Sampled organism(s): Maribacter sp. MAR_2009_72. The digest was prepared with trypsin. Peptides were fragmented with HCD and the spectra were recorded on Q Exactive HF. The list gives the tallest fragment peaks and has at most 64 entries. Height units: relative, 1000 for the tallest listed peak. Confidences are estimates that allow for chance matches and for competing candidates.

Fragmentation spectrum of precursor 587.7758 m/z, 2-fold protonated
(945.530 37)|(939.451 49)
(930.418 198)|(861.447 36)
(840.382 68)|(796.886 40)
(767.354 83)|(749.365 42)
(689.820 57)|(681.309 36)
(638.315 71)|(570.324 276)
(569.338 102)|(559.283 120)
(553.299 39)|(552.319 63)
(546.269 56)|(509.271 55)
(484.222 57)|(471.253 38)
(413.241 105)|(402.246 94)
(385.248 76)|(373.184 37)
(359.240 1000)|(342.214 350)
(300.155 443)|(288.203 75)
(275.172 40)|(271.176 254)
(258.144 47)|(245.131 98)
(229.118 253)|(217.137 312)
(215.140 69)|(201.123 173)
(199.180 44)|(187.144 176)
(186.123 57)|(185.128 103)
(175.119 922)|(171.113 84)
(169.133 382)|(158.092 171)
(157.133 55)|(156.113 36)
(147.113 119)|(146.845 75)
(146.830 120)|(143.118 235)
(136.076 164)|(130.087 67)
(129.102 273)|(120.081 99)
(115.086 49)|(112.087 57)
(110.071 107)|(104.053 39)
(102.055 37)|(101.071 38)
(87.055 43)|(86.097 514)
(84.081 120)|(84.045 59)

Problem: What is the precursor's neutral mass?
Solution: M = (m/z − 1.00728) × 2 = 1173.537 Da.

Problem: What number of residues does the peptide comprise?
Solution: A total of 9 residues.

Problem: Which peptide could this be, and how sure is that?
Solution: LMYEESFQK (85%); alternatively IMYEESFQK (15%)
These differ only by I and L, which have the same mass.

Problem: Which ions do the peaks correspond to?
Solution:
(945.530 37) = none|(939.451 49) = none
(930.418 198) = y7|(861.447 36) = none
(840.382 68) = none|(796.886 40) = none
(767.354 83) = y6|(749.365 42) = none
(689.820 57) = none|(681.309 36) = none
(638.315 71) = y5|(570.324 276) = none
(569.338 102) = none|(559.283 120) = none
(553.299 39) = none|(552.319 63) = none
(546.269 56) = none|(509.271 55) = y4
(484.222 57) = none|(471.253 38) = none
(413.241 105) = none|(402.246 94) = none
(385.248 76) = none|(373.184 37) = none
(359.240 1000) = none|(342.214 350) = none
(300.155 443) = none|(288.203 75) = none
(275.172 40) = y2|(271.176 254) = none
(258.144 47) = y2-NH3|(245.131 98) = b2
(229.118 253) = none|(217.137 312) = a2
(215.140 69) = none|(201.123 173) = none
(199.180 44) = none|(187.144 176) = none
(186.123 57) = none|(185.128 103) = none
(175.119 922) = none|(171.113 84) = none
(169.133 382) = none|(158.092 171) = none
(157.133 55) = none|(156.113 36) = none
(147.113 119) = y1|(146.845 75) = none
(146.830 120) = none|(143.118 235) = none
(136.076 164) = imm Y|(130.087 67) = y1-NH3
(129.102 273) = y1-H2O|(120.081 99) = imm F
(115.086 49) = none|(112.087 57) = none
(110.071 107) = none|(104.053 39) = imm M
(102.055 37) = imm E|(101.071 38) = imm Q
(87.055 43) = none|(86.097 514) = imm L/I
(84.081 120) = imm K-NH3|(84.045 59) = imm E-H2O

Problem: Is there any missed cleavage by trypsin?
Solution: None were missed.